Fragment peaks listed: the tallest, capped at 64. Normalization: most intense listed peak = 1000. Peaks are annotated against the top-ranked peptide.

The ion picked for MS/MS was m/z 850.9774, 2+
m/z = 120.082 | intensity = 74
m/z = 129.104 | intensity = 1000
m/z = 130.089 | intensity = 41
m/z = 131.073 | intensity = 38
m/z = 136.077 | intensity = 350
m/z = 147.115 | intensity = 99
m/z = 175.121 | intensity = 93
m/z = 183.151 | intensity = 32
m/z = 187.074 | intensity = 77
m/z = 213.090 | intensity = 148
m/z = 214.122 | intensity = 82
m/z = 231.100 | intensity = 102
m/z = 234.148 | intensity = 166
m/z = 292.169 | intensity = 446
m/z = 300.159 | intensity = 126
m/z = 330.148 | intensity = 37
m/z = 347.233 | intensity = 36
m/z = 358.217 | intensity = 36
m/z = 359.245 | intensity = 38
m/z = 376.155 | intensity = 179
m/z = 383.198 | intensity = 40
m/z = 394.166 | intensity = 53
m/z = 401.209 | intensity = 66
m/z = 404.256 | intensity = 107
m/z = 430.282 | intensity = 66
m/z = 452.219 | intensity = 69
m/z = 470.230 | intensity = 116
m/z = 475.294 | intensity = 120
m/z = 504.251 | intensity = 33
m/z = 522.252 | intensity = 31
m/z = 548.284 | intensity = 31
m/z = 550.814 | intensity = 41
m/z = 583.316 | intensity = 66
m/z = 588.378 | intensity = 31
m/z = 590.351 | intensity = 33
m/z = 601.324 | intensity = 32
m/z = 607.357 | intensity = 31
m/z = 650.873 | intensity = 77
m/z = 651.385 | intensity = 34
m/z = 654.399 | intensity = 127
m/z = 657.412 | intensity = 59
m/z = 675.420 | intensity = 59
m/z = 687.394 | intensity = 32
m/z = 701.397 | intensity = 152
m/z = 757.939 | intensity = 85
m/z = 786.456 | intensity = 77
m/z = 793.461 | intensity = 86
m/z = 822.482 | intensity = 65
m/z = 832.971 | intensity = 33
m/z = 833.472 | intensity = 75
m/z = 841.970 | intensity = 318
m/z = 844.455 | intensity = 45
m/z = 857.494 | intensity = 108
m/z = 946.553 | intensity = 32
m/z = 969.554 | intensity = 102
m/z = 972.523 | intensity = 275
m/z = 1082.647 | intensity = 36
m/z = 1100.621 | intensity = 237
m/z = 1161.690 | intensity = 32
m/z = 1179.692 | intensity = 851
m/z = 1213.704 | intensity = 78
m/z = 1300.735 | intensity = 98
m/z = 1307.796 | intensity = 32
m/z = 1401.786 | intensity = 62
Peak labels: 147.115 y1 | 234.148 y2 | 347.233 y3 | 404.256 y4 | 475.294 y5 | 588.378 y6 | 822.482 y8 | 969.554 y9 | 1082.647 y10 | 1179.692 y11 | 590.351 y11^2 | 1307.796 y12 | 654.399 y12^2 | 786.456 y14^2 | 231.100 b2 | 394.166 b3 | 129.104 y1-H2O | 130.089 y1-NH3 | 1161.690 y11-H2O | 213.090 b2-H2O | 376.155 b3-H2O | 504.251 b4-H2O | 548.284 b9-H2O^2 | 841.970 precursor-H2O^2 | 292.169 internal YK | 358.217 internal PIF | 120.082 imm F | 136.077 imm Y
Call: ETYKPIFFSIAGLSK (confident)
Elemental formula: C82H125N17O22 | Error: +12.8 ppm | Matched intensity: 64% | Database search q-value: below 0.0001 | Residues the ladder does not order: F8-S9

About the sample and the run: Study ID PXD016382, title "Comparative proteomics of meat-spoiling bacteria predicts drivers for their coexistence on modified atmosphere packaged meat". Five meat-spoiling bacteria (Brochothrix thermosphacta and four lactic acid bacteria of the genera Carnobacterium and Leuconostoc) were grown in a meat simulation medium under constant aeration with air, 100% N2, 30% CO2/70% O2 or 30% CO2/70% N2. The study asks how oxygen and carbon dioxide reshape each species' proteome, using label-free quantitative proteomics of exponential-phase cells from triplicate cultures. Sample conditions: material: bacterial cells; medium: meat simulation medium; time: exponential growth phase. Cleavage enzyme: trypsin. The peptide ions were fragmented by HCD; the mass spectrometer was Q Exactive HF-X.